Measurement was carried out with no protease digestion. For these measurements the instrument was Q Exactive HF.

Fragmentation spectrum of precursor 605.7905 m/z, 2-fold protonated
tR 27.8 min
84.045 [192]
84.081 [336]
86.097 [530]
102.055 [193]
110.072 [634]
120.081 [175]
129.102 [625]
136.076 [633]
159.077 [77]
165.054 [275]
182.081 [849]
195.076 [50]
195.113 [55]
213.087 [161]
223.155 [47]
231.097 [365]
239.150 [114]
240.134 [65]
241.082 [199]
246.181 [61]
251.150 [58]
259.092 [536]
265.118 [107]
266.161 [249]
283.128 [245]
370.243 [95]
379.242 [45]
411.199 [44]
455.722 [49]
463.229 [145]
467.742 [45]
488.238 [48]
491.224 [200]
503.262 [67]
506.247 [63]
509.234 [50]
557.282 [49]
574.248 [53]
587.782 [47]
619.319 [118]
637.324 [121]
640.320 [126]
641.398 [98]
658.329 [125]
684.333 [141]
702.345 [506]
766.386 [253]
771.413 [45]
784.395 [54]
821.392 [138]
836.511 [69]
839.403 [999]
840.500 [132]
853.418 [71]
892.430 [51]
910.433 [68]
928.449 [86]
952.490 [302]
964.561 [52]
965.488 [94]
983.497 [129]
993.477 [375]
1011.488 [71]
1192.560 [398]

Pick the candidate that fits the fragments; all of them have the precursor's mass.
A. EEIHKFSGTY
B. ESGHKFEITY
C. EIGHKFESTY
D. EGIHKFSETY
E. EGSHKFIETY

Selected: A, EEIHKFSGTY. b and y ions matched in the spectrum: 11 for A, 3 for B, 3 for C, 3 for D and 3 for E.

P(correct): 99%
Fragment ions:
- 84.045: Imm-E-H2O
- 84.081: Imm-K-NH3
- 86.097: Imm-L/I
- 102.055: a1
- 110.072: Imm-H
- 120.081: Imm-F
- 136.076: Imm-Y
- 159.077: internal GT
- 182.081: y1
- 223.155: internal IH-CO
- 231.097: a2
- 241.082: b2-H2O
- 251.150: internal IH
- 259.092: b2
- 265.118: y2-H2O
- 266.161: internal HK
- 283.128: y2
- 379.242: internal IHK
- 411.199: y7-H2O²⁺
- 455.722: b8-H2O²⁺
- 467.742: y8-H2O²⁺
- 491.224: b4-H2O
- 506.247: b9-H2O²⁺
- 509.234: b4
- 574.248: y5
- 619.319: b5-H2O
- 637.324: b5
- 684.333: y6-H2O
- 702.345: y6
- 766.386: b6-H2O
- 784.395: b6
- 821.392: y7-H2O
- 839.403: y7
- 853.418: b7-H2O
- 910.433: b8-H2O
- 928.449: b8
- 952.490: y8
- 1011.488: b9-H2O